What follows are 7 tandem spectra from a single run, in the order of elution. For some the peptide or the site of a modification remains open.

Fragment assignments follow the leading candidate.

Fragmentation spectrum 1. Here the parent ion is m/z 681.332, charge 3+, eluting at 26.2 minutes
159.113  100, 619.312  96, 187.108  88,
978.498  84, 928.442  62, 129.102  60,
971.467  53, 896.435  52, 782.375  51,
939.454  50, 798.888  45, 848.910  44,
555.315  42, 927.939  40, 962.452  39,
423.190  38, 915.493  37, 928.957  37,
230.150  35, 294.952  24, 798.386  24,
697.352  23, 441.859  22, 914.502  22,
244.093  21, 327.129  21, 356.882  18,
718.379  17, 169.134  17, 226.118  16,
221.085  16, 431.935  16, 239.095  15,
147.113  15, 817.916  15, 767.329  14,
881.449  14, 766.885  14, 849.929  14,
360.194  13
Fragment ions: 147.11 y1 +K, 423.19 y3 +M(ox)E, 619.31 y5 +PV, 782.38 y6 +Y, 881.45 y7 +V, 978.50 y8 +P, 697.35 y12 2+, 798.39 y14 2+ +SN(deam), 848.91 y15 2+ +T, 927.94 y17 2+ +GT, 971.47 y18 2+ +S, 187.11 b2 +VS, 129.10 y1-H2O, 555.32 y5-CH4SO, 718.38 y6-CH4SO, 914.50 y8-CH4SO, 962.45 y18-H2O 2+, 226.12 b3-H2O, 159.11 a2, 230.15 int(TK), 360.19 int(PVY), 798.89 y14 2+ 13C, 928.44 y17 2+ 13C
Best hit: VSGTTSN(deam)GETKPVYPVM(ox)EK at M+1 (confidence 0.90)
Bond coverage: 11 of 18

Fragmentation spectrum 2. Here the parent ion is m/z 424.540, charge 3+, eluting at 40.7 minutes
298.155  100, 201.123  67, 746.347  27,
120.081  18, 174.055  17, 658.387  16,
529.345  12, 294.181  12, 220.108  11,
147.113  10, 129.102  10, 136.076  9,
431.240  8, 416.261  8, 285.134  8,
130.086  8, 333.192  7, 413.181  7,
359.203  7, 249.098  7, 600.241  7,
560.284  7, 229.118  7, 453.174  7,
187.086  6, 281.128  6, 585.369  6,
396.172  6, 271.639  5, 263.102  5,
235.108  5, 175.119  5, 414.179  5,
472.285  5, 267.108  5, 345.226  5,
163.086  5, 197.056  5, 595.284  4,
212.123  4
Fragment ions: 147.11 y1 +K, 294.18 y2 +F, 431.24 y3 +H, 560.28 y4 +E, 746.35 y6 +GE, 413.18 b3 +FKD(na), 129.10 y1-H2O, 130.09 y1-NH3, 271.64 y4-H2O 2+, 414.18 int(EHF), 453.17 int(GEEH), 120.08 immonium F
Best hit: FKDLGEEHFK with a sodium ion in place of a proton (+21.982 Da) (unlocalised) (confidence 0.90)

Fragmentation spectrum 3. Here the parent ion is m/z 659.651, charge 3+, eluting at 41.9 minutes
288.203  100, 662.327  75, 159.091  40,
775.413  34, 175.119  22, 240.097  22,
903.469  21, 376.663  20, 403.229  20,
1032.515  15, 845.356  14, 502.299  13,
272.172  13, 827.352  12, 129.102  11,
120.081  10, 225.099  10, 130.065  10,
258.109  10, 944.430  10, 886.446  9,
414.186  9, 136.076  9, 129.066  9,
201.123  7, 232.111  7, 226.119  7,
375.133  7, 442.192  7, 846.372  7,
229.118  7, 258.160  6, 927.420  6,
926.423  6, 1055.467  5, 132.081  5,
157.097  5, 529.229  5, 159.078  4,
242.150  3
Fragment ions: 175.12 y1 +R, 288.20 y2 +I, 403.23 y3 +D, 502.30 y4 +V, 662.33 y5 +C(cam), 775.41 y6 +I, 903.47 y7 +Q, 1032.52 y8 +E, 529.23 b5, 845.36 b9, 944.43 b10 +V, 886.45 y7-NH3, 827.35 b9-H2O, 926.42 b10-H2O, 1055.47 b11-H2O, 157.10 a2, 159.08 int(GT), 201.12 int(VE-CO), 226.12 int(PQ), 229.12 int(VE), 240.10 int(EQ-H2O), 242.15 int(QI), 258.11 int(EQ), 375.13 int(C(cam)VD), 442.19 int(PQTN(deam)), 927.42 b10-H2O 13C
Best hit: SPQTN(deam)GTTGVEQIC(cam)VDIR at M+1 (confidence 0.85)
Bond coverage: 10 of 17

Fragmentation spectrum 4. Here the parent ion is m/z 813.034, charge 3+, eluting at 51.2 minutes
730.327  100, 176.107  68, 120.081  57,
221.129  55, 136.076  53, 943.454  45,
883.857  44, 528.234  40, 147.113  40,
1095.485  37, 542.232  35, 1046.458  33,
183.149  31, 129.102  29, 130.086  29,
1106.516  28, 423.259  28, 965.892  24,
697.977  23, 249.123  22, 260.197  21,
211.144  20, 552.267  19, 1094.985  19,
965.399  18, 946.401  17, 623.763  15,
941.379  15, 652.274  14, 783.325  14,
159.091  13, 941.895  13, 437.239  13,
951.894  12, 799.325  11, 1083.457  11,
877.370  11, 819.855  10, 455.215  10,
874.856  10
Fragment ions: 147.11 y1 +K, 260.20 y2 +L, 423.26 y3 +Y, 943.45 y8, 1106.52 y9 +Y, 1046.46 y17 2+, 697.98 y17 3+, 1094.99 y18 2+ +P, 730.33 y18 3+, 249.12 b2 +FT, 129.10 y1-H2O, 130.09 y1-NH3, 941.90 b16-NH3 2+, 221.13 a2, 183.15 int(PL-CO), 211.14 int(PL), 437.24 int(PPLE), 455.22 int(PLED), 552.27 int(PPLED), 120.08 immonium F, 136.08 immonium Y, 1095.49 y18 2+ 13C
Best hit: FTPPLEDSC(cam)FHYGFNSN(deam)YLK (confidence 0.50); or FTPPLEDSC(cam)FHYGFN(deam)SNYLK (confidence 0.40)
The fragments leave the site open.

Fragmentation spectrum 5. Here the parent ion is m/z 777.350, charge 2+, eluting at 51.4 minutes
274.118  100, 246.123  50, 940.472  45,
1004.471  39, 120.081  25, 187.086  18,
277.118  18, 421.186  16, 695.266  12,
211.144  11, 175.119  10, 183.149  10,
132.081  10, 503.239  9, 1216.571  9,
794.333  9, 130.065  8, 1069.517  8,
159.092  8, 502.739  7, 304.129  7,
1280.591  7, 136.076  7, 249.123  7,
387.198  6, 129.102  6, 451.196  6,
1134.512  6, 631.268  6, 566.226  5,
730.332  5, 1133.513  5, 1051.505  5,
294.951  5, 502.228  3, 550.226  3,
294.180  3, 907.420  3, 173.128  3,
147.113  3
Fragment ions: 175.12 y1 +R, 451.20 y3 +M(ox)Q(deam), 566.23 y4 +D, 695.27 y5 +E, 794.33 y6 +V, 907.42 y7 +L, 1004.47 y8 +P, 502.74 y8 2+, 1133.51 y9 +E, 1280.59 y10 +F, 274.12 b2 +SW, 421.19 b3 +F, 550.23 b4 +E, 387.20 y3-CH4SO, 502.23 y4-CH4SO, 631.27 y5-CH4SO, 730.33 y6-CH4SO, 940.47 y8-CH4SO, 1069.52 y9-CH4SO, 246.12 a2, 183.15 int(PL-CO), 211.14 int(PL), 249.12 int(FE-CO), 277.12 int(FE), 120.08 immonium F, 159.09 immonium W, 503.24 y8 2+ 13C, 1134.51 y9 13C
Best hit: SWFEPLVEDM(ox)Q(deam)R (confidence 0.99)
Bond coverage: 9 of 11

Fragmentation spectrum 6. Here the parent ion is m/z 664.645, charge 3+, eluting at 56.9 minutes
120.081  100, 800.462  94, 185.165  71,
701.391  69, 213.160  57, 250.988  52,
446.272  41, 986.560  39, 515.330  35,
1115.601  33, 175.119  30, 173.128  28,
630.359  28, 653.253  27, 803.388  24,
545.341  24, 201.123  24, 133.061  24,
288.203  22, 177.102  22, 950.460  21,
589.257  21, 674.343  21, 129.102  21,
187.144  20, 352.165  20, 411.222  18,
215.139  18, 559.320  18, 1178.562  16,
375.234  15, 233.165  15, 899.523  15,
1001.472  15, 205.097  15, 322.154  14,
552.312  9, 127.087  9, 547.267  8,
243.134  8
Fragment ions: 175.12 y1 +R, 322.15 y2 +M(ox), 653.25 y5 +TDD, 205.10 b2 +GF, 352.17 b3 +F, 589.26 y5-CH4SO, 177.10 a2, 120.08 immonium F
Best hit: GFFIEPTVFSNVTDDM(ox)R at M+1 (confidence 0.55)

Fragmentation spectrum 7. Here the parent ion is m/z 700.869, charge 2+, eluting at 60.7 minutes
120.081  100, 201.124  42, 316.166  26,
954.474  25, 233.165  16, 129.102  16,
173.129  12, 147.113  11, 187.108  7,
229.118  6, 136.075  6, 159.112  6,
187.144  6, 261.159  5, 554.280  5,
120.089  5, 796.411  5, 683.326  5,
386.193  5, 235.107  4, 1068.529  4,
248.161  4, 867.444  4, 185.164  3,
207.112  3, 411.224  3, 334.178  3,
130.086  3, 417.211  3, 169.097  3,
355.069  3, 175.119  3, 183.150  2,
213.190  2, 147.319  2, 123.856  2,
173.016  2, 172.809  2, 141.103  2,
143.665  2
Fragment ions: 147.11 y1 +K, 248.16 y2 +T, 411.22 y3 +Y, 554.28 y4 +E(me), 683.33 y5 +E, 796.41 y6 +L, 867.44 y7 +A, 954.47 y8 +S, 187.11 b2 +VS, 334.18 b3 +F, 129.10 y1-H2O, 130.09 y1-NH3, 169.10 b2-H2O, 316.17 b3-H2O, 159.11 a2, 173.13 int(LS-CO), 201.12 int(LS), 207.11 int(SF-CO), 233.17 int(FL-CO), 235.11 int(SF), 261.16 int(FL), 386.19 int(LEE(me)), 120.08 immonium F, 136.08 immonium Y
Best hit: VSFLSALEE(me)YTK (confidence 0.85)
Bond coverage: 10 of 11

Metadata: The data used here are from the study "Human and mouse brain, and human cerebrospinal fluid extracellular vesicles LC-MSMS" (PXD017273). Species listed for the study: Homo sapiens and Mus musculus. The study develops and quality-controls protocols for separating extracellular vesicles from human and mouse brain tissue and from human cerebrospinal fluid, characterising them biophysically and by proteomics. This deposited run covers the proteome of extracellular vesicles isolated from human cerebrospinal fluid. CSF EVs isolated with MagCapture Exosome Isolation Kit PS; short SDS-PAGE run, in-gel trypsin digestion; NanoAcquity nanoLC on Magic C18AQ, 60 min gradient; Q Exactive positive ESI, top-10 DDA HCD. The sample: material: cerebrospinal fluid extracellular vesicles; extract: phosphatidylserine affinity capture (MagCapture), in-gel digestion. Digestion enzyme: trypsin. Mass spectrometer: Q Exactive HF. Fragmentation method: HCD.